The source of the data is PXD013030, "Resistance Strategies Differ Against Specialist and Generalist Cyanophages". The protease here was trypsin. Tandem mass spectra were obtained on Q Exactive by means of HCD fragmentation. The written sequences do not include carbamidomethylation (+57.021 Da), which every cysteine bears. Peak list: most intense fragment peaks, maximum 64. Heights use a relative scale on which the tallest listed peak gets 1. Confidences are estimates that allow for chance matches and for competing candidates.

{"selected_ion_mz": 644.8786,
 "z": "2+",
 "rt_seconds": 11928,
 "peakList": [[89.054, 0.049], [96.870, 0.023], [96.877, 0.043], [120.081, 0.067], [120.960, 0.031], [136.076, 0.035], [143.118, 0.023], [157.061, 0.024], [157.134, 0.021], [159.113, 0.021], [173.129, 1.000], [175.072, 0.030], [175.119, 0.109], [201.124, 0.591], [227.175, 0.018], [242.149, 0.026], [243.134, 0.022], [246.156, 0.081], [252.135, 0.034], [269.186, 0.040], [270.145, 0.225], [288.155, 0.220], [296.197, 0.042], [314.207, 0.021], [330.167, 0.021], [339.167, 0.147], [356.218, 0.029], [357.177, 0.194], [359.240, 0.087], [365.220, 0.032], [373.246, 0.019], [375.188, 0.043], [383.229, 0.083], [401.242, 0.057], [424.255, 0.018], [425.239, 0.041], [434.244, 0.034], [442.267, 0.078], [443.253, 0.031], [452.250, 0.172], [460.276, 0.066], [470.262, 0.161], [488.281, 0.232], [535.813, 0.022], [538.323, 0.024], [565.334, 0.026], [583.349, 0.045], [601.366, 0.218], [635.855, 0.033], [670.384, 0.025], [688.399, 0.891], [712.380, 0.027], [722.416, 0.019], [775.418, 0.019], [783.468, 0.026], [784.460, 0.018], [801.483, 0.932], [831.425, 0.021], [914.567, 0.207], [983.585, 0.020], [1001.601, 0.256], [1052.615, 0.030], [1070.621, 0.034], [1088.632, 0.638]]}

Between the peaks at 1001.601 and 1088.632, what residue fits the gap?
Here the gap is 87.031, a match for serine (S) with its residue mass of 87.032.

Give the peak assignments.
175.12,y1
246.16,y2
359.24,y3
401.24,y7++
914.57,y8
1001.60,y9
1088.63,y10
201.12,b2
288.16,b3
375.19,b4
784.46,y7-NH3
983.59,y9-H2O
1070.62,y10-H2O
535.81,y10-H2O++
270.15,b3-H2O
357.18,b4-H2O
470.26,b5-H2O
583.35,b6-H2O
670.38,b7-H2O
783.47,b8-H2O
173.13,a2
157.06,SS-H2O internal
175.07,SS internal
227.18,LL internal
243.13,LE internal
296.20,SLL-H2O internal
314.21,SLL internal
330.17,SLE internal
356.22,LEI internal
443.25,LSLE internal

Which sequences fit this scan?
{"SLSSLLSLEIAR": "near certain, 99%"}

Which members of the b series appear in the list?
b2, b3 and b4.

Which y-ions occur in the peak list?
y1, y2, y3, y7, y8, y9 and y10.